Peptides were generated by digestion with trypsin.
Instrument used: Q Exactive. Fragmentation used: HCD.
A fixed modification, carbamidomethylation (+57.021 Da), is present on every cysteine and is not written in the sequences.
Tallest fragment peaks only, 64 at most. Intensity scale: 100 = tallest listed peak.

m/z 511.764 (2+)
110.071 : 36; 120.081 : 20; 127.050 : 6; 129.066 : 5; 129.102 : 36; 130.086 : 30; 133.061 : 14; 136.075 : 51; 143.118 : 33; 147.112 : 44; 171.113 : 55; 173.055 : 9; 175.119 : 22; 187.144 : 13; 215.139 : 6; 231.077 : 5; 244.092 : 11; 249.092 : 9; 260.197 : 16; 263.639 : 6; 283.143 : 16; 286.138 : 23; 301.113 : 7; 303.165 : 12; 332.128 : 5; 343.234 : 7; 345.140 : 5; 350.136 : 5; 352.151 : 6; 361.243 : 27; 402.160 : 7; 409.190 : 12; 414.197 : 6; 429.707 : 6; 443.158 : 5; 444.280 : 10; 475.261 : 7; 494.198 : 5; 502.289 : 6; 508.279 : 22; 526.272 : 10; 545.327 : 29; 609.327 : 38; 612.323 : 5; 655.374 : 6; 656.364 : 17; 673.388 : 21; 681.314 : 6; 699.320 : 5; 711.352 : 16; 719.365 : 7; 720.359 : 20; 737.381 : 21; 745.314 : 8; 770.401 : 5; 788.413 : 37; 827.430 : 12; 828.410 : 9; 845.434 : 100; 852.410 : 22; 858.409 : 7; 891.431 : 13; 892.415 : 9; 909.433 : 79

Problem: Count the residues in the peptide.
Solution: Number of residues: 9.

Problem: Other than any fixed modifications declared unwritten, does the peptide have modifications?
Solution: Yes, report oxidation on M6.

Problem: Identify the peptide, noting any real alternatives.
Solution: LGDQTM(+15.99)TLK
Reliability: very strong

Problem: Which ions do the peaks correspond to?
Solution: 129.102: y1-H2O, 130.086: y1-NH3, 143.118: a2, 147.112: y1, 171.113: b2, 173.055: int(GD), 187.144: int(TL-CO), 215.139: int(TL), 231.077: int(TM(+15.99)-H2O), 244.092: int(DQ), 249.092: int(TM(+15.99)), 260.197: y2, 286.138: b3, 301.113: int(GDQ), 332.128: int(TM(+15.99)T-H2O), 343.234: y3-H2O, 345.140: int(DQT), 350.136: int(TM(+15.99)T), 361.243: y3, 402.160: int(GDQT), 414.197: b4, 444.280: y4-CH4SO, 508.279: y4, 545.327: y5-CH4SO, 609.327: y5, 673.388: y6-CH4SO, 720.359: y6-NH3, 737.381: y6, 745.314: b7-H2O, 788.413: y7-CH4SO, 845.434: y8-CH4SO, 852.410: y7, 909.433: y8

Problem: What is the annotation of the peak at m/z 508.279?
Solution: The identity of the m/z 508.279 peak is y4: the last 4 residues (MTLK), charge 1+.

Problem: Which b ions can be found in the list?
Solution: b2, b3 and b4.

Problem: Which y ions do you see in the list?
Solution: y1, y2, y3, y4, y5, y6, y7 and y8.